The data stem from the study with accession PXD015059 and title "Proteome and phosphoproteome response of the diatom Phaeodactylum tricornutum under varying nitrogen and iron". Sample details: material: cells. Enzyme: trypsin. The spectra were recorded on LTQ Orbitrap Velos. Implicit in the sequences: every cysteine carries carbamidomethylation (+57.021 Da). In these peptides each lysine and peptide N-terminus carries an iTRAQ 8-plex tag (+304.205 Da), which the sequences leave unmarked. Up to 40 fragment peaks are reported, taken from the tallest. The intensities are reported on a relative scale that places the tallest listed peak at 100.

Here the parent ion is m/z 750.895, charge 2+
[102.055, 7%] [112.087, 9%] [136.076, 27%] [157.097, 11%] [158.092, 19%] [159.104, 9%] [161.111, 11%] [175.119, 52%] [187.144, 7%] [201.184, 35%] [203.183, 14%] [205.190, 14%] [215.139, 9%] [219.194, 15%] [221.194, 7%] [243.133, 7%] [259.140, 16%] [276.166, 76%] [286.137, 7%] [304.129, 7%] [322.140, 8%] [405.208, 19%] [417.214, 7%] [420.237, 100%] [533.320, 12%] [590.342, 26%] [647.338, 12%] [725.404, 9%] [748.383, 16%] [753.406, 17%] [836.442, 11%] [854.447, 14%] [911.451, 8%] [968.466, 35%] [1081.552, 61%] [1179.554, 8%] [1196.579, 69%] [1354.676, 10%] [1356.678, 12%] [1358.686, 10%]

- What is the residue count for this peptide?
  A total of 10 residues.

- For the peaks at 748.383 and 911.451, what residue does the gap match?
  Gap of 163.068 observed, consistent with residue mass 163.063 for tyrosine (Y).

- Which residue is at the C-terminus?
  That is arginine (R).

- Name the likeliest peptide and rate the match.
  DLGYTLEETR, 0.99

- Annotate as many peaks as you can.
  immonium E: 102.055
immonium R-NH3: 112.087
immonium Y: 136.076
y_1-NH3: 158.092
y_1: 175.119
int. TL-CO: 187.144
int. TL: 215.139
int. LE: 243.133
y_2-NH3: 259.140
y_2: 276.166
int. GYT-H2O: 304.129
int. GYT: 322.140
y_3: 405.208
b_1: 420.237
b_2: 533.320
b_3: 590.342
y_5: 647.338
y_6: 748.383
b_4: 753.406
b_5-H2O: 836.442
b_5: 854.447
y_7: 911.451
y_8: 968.466
y_9: 1081.552

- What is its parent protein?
  Cation-transporting P-type ATPase N-terminal domain-containing protein (PHATRDRAFT_23629, B7GCD8), residues 835 to 844.

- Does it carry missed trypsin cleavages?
  None.

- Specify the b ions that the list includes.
  b1, b2, b3, b4 and b5.